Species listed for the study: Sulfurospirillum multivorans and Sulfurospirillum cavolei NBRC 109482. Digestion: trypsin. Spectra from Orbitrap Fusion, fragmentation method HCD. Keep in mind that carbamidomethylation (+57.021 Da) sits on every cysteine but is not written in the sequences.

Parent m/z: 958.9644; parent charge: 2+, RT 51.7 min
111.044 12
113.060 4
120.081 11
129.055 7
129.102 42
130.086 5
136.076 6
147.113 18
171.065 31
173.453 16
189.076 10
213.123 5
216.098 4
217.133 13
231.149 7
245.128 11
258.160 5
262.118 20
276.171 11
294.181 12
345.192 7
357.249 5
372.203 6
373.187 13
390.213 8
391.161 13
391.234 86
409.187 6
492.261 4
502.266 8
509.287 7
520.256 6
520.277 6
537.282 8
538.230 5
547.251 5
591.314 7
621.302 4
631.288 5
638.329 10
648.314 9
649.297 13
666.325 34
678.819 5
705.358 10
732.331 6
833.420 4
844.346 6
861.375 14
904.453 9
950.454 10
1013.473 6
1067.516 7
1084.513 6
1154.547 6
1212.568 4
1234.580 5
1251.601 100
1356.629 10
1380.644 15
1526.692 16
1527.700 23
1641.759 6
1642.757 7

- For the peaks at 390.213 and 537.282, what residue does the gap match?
  The difference is 147.069, which corresponds to phenylalanine (F), residue mass 147.068.

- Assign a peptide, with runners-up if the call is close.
  KFNFEPSYAQNAEPFK (confident, 99%)

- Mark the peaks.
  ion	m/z
Imm-F	120.081
y1-H2O	129.102
y1-NH3	130.086
Imm-Y	136.076
y1	147.113
int PF-CO	217.133
int PF	245.128
b2-H2O	258.160
int FN	262.118
b2	276.171
y2	294.181
b3-H2O	372.203
b3-NH3	373.187
b3	390.213
int NFE	391.161
y3	391.234
int FNF	409.187
y4-H2O	502.266
a4	509.287
b4-NH3	520.256
y4	520.277
b4	537.282
int FNFE	538.230
int PSYAQ	547.251
y5	591.314
a5	638.329
b5-H2O	648.314
b5-NH3	649.297
b5	666.325
y6	705.358
y7	833.420
y8	904.453
p-NH3(2+)	950.454
b8	1013.473
y9	1067.516
b9	1084.513
y10	1154.547
b10	1212.568
y11-NH3	1234.580
y11	1251.601
y12	1380.644
b13	1526.692
y13	1527.700
y14	1641.759
y14 M+1	1642.757

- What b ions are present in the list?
  b2, b3, b4, b5, b8, b9, b10 and b13.